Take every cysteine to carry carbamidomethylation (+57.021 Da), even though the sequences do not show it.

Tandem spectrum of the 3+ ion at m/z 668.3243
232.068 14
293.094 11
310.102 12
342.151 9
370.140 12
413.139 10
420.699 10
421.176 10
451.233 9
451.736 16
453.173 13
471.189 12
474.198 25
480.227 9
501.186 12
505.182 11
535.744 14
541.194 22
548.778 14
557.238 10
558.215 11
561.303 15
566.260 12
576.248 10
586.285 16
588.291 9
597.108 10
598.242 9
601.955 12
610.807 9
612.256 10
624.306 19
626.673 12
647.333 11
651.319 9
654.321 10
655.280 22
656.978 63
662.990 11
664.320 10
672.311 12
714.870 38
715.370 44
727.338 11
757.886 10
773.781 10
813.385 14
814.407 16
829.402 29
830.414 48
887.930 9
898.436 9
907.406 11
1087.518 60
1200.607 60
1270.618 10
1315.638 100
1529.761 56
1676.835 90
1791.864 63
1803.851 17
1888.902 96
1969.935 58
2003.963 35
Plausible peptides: {"NPDFTLDLWAPGDETRR": "99%"}
Monoisotopic mass: 2001.9545 Da
Share of listed intensity explained: 55%
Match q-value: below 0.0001
From protein: Uncharacterized protein (CCNA_02091, A0A0H3C8X9)
Measured neutral mass: 2001.951 Da
Stretches of unproven order: G12-D13, E14-R17
Peak annotations:
| m/z | ion |
|---|---|
| 310.102 | b3-17 |
| 451.233 | y8^2+ |
| 474.198 | b4 |
| 535.744 | y9-17^2+ |
| 557.238 | b5-18 |
| 558.215 | b5-17 |
| 561.303 | y4 |
| 714.870 | y12^2+ |
| 715.370 | y12^2+ 13C |
| 813.385 | y7-17 |
| 830.414 | y7 |
| 887.930 | y15-17^2+ |
| 898.436 | b8-18 |
| 1087.518 | y9 |
| 1200.607 | y10 |
| 1270.618 | b11 |
| 1315.638 | y11 |
| 1529.761 | y13 |
| 1676.835 | y14 |
| 1791.864 | y15 |
| 1888.902 | y16 |

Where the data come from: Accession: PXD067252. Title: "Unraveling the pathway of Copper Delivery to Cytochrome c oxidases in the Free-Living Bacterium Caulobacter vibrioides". Sample source (organism): Caulobacter vibrioides NA1000. Conditions of this sample: strain: NA1000; material: whole cells. The protease used was trypsin. Mass spectrometer: timsTOF Pro.